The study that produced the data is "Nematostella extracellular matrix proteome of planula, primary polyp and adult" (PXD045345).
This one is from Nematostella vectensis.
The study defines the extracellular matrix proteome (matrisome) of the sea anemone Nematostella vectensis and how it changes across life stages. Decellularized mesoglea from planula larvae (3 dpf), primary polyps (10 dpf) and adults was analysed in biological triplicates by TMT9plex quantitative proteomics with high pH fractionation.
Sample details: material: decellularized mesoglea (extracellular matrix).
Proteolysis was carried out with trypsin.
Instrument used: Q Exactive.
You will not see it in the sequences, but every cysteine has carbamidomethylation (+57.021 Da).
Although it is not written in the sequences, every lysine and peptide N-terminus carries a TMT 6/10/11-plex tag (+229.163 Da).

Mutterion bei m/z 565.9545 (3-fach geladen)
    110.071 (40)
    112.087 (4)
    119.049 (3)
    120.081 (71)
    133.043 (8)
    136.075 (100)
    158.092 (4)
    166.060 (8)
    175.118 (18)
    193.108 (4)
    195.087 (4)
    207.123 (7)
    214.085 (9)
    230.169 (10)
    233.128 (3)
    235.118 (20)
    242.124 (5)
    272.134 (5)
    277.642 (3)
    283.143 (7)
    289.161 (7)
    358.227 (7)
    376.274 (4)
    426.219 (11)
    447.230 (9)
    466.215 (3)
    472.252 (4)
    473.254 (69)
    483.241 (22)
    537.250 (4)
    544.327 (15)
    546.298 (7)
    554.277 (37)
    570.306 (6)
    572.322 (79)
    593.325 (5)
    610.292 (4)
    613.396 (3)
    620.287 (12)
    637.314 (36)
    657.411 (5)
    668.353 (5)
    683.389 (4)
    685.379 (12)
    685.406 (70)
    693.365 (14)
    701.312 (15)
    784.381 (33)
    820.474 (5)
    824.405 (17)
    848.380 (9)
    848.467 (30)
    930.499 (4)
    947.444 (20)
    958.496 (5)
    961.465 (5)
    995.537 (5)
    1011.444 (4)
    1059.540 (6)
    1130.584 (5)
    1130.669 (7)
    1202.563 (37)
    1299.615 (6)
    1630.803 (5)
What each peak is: y1 +R = 175.118; y2 +N = 289.161; y3 +H = 426.219; y4 +G = 483.241; y4²⁺ = 242.124; y5 +A = 554.277; y5²⁺ = 277.642; y6 +M[Oxidation] = 701.312; y7 +F = 848.380; y8 +Y = 1011.444; b1 +Q = 358.227; b2 +D = 473.254; b3 +V = 572.322; b4 +I = 685.406; b5 +Y = 848.467; b6 +F = 995.537; y1-NH3 = 158.092; y2-NH3 = 272.134; y4-NH3 = 466.215; y5-NH3 = 537.250; y6-CH4SO = 637.314; y7-CH4SO = 784.381; y8-CH4SO = 947.444; a3 = 544.327; a4 = 657.411; a5 = 820.474; int GH = 195.087; immonium H = 110.071; immonium R-NH3 = 112.087; immonium F = 120.081; immonium Y = 136.075; whole tag = 230.169
Peptide: QDVIYFM[Oxidation]AGHNR
Certainty: 99%
PTMs: oxidation on M7; Elemental formula: C72[13C]4H115N20[15N]O21S; Calculated monoisotopic mass: 1694.8402 Da; Mass error: +0.9 ppm; Bonds covered: 11 of 11; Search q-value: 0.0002; Measured neutral mass: 1694.842 Da; Stretches of unproven order: none